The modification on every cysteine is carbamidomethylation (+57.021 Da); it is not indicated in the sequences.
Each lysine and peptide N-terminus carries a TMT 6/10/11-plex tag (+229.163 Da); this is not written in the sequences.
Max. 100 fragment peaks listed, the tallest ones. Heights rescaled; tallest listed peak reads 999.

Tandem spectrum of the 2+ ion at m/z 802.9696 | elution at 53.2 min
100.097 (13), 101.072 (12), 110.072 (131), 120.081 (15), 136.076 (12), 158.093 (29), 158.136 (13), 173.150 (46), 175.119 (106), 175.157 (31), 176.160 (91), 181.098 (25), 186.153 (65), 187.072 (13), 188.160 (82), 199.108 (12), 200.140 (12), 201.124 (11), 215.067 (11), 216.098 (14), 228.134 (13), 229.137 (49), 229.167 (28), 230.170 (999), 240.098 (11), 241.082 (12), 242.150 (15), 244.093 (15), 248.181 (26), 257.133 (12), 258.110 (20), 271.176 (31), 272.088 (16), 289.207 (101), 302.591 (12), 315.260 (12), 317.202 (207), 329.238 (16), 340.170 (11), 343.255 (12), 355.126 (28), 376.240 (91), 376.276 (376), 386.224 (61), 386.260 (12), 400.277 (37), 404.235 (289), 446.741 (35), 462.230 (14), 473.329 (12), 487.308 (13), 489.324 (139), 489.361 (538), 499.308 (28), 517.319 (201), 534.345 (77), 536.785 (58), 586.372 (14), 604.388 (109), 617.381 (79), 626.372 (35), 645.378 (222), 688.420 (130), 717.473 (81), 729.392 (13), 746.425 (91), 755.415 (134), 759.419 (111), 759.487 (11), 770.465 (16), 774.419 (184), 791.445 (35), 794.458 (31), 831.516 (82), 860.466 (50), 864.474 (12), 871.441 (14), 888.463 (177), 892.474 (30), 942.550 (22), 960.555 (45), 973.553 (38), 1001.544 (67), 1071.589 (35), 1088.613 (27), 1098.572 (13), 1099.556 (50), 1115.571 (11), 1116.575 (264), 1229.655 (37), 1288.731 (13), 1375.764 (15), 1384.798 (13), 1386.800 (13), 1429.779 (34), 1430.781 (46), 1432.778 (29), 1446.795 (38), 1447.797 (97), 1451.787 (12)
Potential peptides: {"SSLQENLDLK": 0.99}
Modified residues: only the fixed ones | Mass error: +3.7 ppm | Explained intensity: 70% | Cleavages seen: 9 of 9 | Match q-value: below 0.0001 | Precursor neutral mass: 1603.925 Da
Peaks accounted for: 230.170 [tag ion], 489.361 [y2], 376.276 [y1], 404.235 [b2], 1116.575 [b8], 645.378 [b4], 317.202 [b1], 517.319 [b3], 774.419 [b5], 888.463 [b6], 489.324 [a3], 604.388 [y3], 289.207 [a1], 376.240 [a2], 746.425 [a5], 831.516 [y5], 717.473 [y4], 617.381 [a4], 1001.544 [b7], 386.224 [b2-H2O], 1099.556 [b8-NH3], 860.466 [a6], 960.555 [y6], 973.553 [a7], 1229.655 [b9], 1071.589 [y7-NH3], 794.458 [precursor-NH3++], 499.308 [b3-H2O], 1088.613 [y7], 942.550 [y6-H2O], 258.110 [int. QE], 244.093 [int. EN], 242.150 [int. LQ], 586.372 [y3-H2O], 871.441 [b6-NH3], 216.098 [int. EN-CO], 228.134 [int. NL], 1288.731 [y9], 1098.572 [b8-H2O], 101.072 [Imm-Q], 200.140 [int. NL-CO], 240.098 [int. QE-H2O], 201.124 [int. SL]

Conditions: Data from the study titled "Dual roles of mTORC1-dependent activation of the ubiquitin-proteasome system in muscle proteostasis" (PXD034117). Biological source: Mus musculus. Protein cleavage by trypsin. Measured on Q Exactive HF.